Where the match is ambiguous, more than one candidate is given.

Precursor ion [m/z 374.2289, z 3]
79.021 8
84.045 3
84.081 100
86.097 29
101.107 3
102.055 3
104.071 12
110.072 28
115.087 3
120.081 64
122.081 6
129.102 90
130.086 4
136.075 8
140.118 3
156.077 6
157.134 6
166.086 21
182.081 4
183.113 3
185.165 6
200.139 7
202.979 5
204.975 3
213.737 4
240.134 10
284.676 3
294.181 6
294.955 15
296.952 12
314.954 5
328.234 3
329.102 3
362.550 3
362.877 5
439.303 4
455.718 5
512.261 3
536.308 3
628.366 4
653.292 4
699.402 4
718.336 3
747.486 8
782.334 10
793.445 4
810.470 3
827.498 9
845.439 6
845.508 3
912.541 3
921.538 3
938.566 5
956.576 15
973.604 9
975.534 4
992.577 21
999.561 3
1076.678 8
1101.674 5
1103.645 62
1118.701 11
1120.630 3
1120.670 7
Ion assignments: 84.045 (imm E-H2O) | 84.081 (imm K-NH3) | 86.097 (imm L/I) | 101.107 (a1) | 102.055 (imm E) | 120.081 (imm F) | 166.086 (y1) | 183.113 (b2-NH3) | 200.139 (b2) | 284.676 (b5-NH3(2+)) | 294.181 (y2) | 328.234 (b3) | 439.303 (b4-NH3) | 536.308 (y4) | 793.445 (y6) | 810.470 (b7-NH3) | 827.498 (b7) | 921.538 (y7) | 938.566 (b8-NH3) | 992.577 (y8) | 1120.670 (prec)
Proposed sequence: KAKKEIEKF - very high, 99%
Formula: C52H89N13O14
Theoretical neutral mass: 1119.6652 Da
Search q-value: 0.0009
Protein match: GPN-loop GTPase 3 (GPN3, Q9UHW5)
Position in protein: 182-190
Precursor neutral mass: 1119.665 Da
Order taken from the database: K4-E5, I6-E7

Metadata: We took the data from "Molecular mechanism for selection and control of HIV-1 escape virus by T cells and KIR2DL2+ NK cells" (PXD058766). Species listed for the study: Homo sapiens and Human immunodeficiency virus 1. Recorded for this sample: strain: CD4.221-C*12:02; material: B lymphoblastoid cells; treatment: HIV-1 NL4-3 PolV472A infection; genotype: virus Pol V472A mutant; time: 3 days post infection; extract: HLA class I peptides (W6/32 immunoprecipitation); fraction: even fraction pool. The peptides were not produced by a protease digestion step. The measurements were made on Q Exactive HF.